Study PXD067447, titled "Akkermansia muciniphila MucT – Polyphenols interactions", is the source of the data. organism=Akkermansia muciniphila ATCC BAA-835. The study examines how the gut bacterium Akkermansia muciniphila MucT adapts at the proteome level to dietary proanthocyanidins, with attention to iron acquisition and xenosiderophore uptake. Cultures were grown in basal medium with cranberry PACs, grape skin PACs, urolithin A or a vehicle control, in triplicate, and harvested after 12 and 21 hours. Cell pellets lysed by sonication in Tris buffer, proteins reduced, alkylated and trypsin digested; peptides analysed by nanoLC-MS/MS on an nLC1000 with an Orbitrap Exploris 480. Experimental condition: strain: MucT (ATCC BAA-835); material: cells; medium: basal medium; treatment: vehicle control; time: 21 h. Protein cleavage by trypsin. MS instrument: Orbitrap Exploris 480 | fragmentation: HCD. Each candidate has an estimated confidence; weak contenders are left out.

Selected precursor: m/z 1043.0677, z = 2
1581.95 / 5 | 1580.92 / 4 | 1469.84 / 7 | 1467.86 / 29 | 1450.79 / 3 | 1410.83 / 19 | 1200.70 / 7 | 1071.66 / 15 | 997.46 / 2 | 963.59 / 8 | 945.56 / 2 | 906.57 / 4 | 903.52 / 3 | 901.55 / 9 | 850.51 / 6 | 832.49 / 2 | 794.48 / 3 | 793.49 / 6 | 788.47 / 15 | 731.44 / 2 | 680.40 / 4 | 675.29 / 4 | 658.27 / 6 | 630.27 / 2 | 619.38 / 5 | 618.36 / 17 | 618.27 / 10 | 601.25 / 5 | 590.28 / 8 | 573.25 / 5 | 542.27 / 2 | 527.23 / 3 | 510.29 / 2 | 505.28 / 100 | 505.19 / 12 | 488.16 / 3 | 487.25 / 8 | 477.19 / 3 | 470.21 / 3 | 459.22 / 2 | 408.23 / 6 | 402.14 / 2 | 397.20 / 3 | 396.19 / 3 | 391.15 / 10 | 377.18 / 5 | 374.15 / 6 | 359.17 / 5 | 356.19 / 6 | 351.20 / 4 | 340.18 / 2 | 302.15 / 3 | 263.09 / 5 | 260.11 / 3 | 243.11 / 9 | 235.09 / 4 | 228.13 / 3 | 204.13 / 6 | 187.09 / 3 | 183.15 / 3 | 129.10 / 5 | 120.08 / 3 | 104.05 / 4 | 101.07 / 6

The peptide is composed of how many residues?
It contains 20 residues.

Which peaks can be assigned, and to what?
* 204.13 = y2 +GK
* 351.20 = y3 +F
* 408.23 = y4 +G
* 505.28 = y5 +P
* 618.36 = y6 +L
* 731.44 = y7 +L
* 788.47 = y8 +G
* 901.55 = y9 +L
* 1071.66 = y11 +GL
* 1200.70 = y12 +E
* 1410.83 = y14 +PL
* 1467.86 = y15 +G
* 263.09 = b2 +MM
* 391.15 = b3 +Q
* 505.19 = b4 +N
* 618.27 = b5 +L
* 675.29 = b6 +G
* 129.10 = y1-H2O
* 903.52 = y18-NH3(2+)
* 488.16 = b4-NH3
* 601.25 = b5-NH3
* 658.27 = b6-NH3
* 997.46 = b9-NH3
* 235.09 = a2
* 477.19 = a4
* 590.28 = a5
* 228.13 = int. NL
* 243.11 = int. QN
* 260.11 = int. MQ
* 302.15 = int. PGF
* 340.18 = int. PLE
* 356.19 = int. QNL
* 359.17 = int. PGFG
* 374.15 = int. MQN
* 510.29 = int. PLEGL
* 101.07 = immonium Q
* 104.05 = immonium M
* 120.08 = immonium F

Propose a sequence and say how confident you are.
MMQNLGPLEGLLGLLPGFGK - 0.99

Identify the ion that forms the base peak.
The m/z 505.28 peak is y5, meaning the last 5 residues (PGFGK), charge 1+.